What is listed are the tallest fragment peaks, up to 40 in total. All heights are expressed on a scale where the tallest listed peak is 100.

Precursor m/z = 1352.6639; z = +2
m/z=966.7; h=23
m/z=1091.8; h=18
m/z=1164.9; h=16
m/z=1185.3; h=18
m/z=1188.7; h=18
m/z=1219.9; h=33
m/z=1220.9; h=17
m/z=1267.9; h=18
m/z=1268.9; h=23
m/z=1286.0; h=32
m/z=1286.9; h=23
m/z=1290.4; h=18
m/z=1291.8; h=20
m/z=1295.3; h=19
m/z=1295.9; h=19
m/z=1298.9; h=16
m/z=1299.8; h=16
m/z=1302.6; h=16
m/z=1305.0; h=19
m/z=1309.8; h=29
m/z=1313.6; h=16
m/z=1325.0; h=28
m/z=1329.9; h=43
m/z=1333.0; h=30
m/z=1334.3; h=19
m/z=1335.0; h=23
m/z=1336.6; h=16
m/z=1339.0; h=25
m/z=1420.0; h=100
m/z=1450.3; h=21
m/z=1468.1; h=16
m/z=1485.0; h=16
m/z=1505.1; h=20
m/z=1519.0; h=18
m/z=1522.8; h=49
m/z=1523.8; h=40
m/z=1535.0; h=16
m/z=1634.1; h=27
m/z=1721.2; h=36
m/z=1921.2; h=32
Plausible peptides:
* DNVLNDLSLSDVSLQDDISQADSIK - fairly high
Modified residues: none
Precursor error: +1.7 ppm
Cleavages seen: 8 of 24
Protein match: PsbP C-terminal domain-containing protein (SELMODRAFT_48330, D8QZZ8)
Residues: 93-117
Taxon: Selaginella moellendorffii
Residues the ladder does not order: D1-L7, S8-L9, D16-K25
What each peak is: 1091.8 -> y10, 1219.9 -> y11, 1333.0 -> y12, 1420.0 -> y13, 1519.0 -> y14, 1634.1 -> y15, 1721.2 -> y16, 1921.2 -> y18, 1286.0 -> b12, 966.7 -> b9-H2O, 1267.9 -> b12-H2O, 1268.9 -> b12-NH3, 1468.1 -> b14-H2O, 1220.9 -> y11 13C, 1286.9 -> b12 13C

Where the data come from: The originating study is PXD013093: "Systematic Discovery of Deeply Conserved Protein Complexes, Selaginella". Organism: Selaginella moellendorffii. The sample: run type: fraction series; material: green tissue; extract: native protein extract, size exclusion chromatography; fraction: SEC fraction 04. The protein sample was treated with trypsin for digestion. The mass spectrometer was Orbitrap Fusion Lumos. Expect fragment mass errors of up to 0.5 m/z.